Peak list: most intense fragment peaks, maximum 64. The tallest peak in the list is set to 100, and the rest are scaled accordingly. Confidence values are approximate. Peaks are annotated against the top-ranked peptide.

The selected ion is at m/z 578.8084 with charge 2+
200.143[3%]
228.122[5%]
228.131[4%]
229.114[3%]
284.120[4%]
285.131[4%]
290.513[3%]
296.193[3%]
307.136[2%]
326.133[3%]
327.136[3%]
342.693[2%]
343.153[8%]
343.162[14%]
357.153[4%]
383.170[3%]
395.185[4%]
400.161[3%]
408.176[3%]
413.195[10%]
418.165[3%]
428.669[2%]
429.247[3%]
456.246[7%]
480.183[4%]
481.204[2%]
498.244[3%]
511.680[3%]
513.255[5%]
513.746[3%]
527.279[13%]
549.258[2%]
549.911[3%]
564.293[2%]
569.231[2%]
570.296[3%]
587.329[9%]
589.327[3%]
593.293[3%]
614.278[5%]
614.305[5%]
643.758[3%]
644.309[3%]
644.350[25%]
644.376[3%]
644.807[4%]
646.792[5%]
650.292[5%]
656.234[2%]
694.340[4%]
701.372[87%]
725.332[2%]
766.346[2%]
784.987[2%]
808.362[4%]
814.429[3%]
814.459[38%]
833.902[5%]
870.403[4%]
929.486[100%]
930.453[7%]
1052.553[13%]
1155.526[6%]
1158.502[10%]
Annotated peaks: y5 at 587.329; y6 at 644.350; y7 at 701.372; y8 at 814.459; y9 at 929.486; b2 at 228.131; b3 at 343.162; b4 at 456.246; b6 at 570.296; b3-NH3 at 326.133
Possible sequences:
1. NIDIGGPAMIR [99%]
Theoretical neutral mass: 1155.6070 Da
Precursor error: -4.1 ppm
Bond coverage: 5 of 10
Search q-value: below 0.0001
Source protein: Bifunctional purine biosynthesis protein PurH (purH, Q9ABY4)
Position in protein: 135-145
Observed mass: 1155.602 Da
Cleavage: one end was not made by the enzyme

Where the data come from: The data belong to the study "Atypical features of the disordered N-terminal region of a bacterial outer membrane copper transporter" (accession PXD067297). Taxonomy: Caulobacter vibrioides NA1000. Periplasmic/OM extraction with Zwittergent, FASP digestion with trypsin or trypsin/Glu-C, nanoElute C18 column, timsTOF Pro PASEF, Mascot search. Sample details: strain: NA1000; medium: PYE. Cleaved with trypsin. Instrument used: timsTOF Pro.